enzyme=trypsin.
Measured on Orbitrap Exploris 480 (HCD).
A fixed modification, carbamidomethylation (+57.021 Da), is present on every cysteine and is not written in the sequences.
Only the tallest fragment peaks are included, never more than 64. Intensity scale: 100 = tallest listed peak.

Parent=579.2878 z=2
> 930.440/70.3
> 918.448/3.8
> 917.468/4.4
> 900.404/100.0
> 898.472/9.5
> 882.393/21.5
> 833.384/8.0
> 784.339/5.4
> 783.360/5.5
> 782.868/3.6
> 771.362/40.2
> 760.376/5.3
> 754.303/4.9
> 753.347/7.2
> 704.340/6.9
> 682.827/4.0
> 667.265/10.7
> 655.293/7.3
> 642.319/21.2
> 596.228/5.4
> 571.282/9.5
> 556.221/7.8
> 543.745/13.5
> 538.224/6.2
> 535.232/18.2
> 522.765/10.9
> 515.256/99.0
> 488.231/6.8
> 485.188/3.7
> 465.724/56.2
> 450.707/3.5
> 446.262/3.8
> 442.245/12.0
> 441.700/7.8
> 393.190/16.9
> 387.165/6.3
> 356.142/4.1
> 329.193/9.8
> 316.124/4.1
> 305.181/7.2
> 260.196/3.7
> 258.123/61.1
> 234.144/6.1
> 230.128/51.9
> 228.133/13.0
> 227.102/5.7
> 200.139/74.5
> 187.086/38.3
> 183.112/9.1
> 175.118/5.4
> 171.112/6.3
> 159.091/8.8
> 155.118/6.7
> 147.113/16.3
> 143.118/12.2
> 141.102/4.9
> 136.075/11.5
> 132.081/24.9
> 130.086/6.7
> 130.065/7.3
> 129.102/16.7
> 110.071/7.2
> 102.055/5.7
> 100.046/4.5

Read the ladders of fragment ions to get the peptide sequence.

For the precursor at m/z 579.2878 in charge state 2+, the neutral mass is 1156.561 Da.

Series: y; read from: C-terminus; start: water plus a proton (19.018):
y1 147.113: +128.095 = K
y 446.262: +299.149 = tentatively L/I + W, order unknown
y 704.340: +258.078 = a mass that would fit E + E
y 833.384: +129.044 = E
y 930.440: +97.056 = P
Last y ion to whole peptide (MH+): 227.13 = tentatively A + R, or L/I + N, or Q + V, order unknown

b series, N-terminal end first, starting from the mass of a proton (1.007):
b2 228.133: +227.126 = tentatively A + R, or L/I + N, or Q + V, order unknown
b 783.360: +555.227 = an unread stretch
The whole peptide (MH+ - H2O) lies 356.20 above the last b ion, matching an unread stretch

Across the two ladders, b 783.360 to the complement of y 446.262: 71.05 = A
Across the two ladders, b 783.360 to the complement of y 147.113: 228.10 = tentatively D + L/I, or E + V, or M + P, or N + N, order unknown

These singly charged ions give only part of the sequence: (227.126 Da)PE(258.078 Da)A(228.10 Da)K.

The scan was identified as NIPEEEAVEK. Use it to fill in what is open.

The gap of 227.126 is NI, calculated 227.127.
The gap of 258.078 is EE, calculated 258.085.
The gap of 228.10 is VE, calculated 228.111.
Calculated mass 1156.561 Da; observed 1156.561 Da.

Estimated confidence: near certain, 99%
Fragment matches:
147.11 → y1
446.26 → y4
704.34 → y6
833.38 → y7
930.44 → y8
465.72 → y8++
228.13 → b2
783.36 → b7
129.10 → y1-H2O
130.09 → y1-NH3
200.14 → a2
356.14 → int. PEE
485.19 → int. PEEE
556.22 → int. PEEEA
655.29 → int. PEEEAV
102.06 → imm. E